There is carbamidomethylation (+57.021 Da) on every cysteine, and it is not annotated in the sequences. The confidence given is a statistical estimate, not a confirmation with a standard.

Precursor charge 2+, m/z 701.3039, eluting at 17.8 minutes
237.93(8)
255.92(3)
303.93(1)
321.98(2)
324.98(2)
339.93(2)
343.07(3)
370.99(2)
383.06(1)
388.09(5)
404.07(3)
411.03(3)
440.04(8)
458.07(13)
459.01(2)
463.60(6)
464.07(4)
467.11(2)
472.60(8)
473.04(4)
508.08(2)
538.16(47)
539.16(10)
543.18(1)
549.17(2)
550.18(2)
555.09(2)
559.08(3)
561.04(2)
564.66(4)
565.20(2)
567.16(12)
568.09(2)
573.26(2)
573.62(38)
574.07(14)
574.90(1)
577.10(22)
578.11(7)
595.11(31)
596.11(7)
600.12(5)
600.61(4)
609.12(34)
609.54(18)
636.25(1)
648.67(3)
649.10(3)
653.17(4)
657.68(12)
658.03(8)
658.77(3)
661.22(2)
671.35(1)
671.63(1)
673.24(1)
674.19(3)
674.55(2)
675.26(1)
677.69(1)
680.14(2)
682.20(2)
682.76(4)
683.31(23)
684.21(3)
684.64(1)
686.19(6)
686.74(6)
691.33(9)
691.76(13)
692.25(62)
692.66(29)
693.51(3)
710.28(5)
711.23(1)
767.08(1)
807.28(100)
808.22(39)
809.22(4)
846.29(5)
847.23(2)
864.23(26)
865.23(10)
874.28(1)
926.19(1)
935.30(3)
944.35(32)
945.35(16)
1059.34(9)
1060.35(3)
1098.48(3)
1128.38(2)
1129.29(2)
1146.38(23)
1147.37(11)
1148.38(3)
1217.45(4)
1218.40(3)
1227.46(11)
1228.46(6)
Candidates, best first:
1) SPASDHPGDAYER | 99%
PTMs: none
Monoisotopic mass: 1400.5957 Da
Explained intensity: 66%
Ion assignments: 807.28 [y7], 538.16 [y4], 808.22 [y7 isotope], 573.62 [y10^2], 609.12 [y11^2], 944.35 [y8], 595.11 [b6], 864.23 [b9], 1146.38 [y10], 577.10 [b6-H2O], 945.35 [y8 isotope], 458.07 [b5], 567.16 [a6], 657.68 [y12^2], 1147.37 [y10 isotope], 1227.46 [b12], 539.16 [y4 isotope], 865.23 [b9 isotope], 1059.34 [y9], 440.04 [b5-H2O], 237.93 [b3-H2O], 472.60 [y8^2], 578.11 [b6-H2O isotope], 596.11 [b6 isotope], 1228.46 [b12 isotope], 710.28 [y6], 846.29 [b9-H2O], 1217.45 [y11], 653.17 [y5], 1060.35 [y9 isotope], 255.92 [b3], 1218.40 [y11 isotope], 1098.48 [b11], 674.19 [b7-H2O], 343.07 [b4], 404.07 [y7^2], 935.30 [b10], 1128.38 [y10-H2O], 467.11 [y3], 459.01 [b5 isotope], 847.23 [b9-H2O isotope], 711.23 [y6 isotope]

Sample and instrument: The origin of the sample is Rhizobium cf. leguminosarum. Experimental condition: material: whole cell lysate; treatment: sulfoquinovose. Enzymatic digestion was performed using trypsin. Tandem mass spectra were obtained on LTQ Orbitrap Elite by means of CID fragmentation. Fragment m/z values are accurate only to about 0.5.